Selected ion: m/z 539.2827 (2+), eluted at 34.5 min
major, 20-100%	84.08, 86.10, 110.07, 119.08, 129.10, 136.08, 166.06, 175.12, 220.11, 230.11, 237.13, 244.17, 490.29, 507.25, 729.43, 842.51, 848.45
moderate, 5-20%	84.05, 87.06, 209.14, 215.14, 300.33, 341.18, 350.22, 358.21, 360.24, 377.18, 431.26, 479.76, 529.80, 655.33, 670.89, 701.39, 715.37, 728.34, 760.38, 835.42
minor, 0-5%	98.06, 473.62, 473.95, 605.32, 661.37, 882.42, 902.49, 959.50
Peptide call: TQFLTENPK (0.98)
Elemental formula: C48H76N12O16
Theoretical neutral mass: 1076.5502 Da
Precursor error: +0.6 ppm
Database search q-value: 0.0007
Measured neutral mass: 1076.551 Da
Identified fragments:
244.17  y2
358.21  y3
701.39  y6
848.45  y7
230.11  b2
377.18  b3
129.10  y1-H2O
341.18  y3-NH3
479.76  y8-H2O++
84.05  imm E-H2O
84.08  imm K-NH3
86.10  imm L/I
87.06  imm N

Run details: The sample comes from Mus musculus. Experimental condition: material: nuclear extract; extract: GFP-trap immunoprecipitate. The protein sample was treated with trypsin for digestion. Data were collected with HCD fragmentation on Q Exactive HF-X.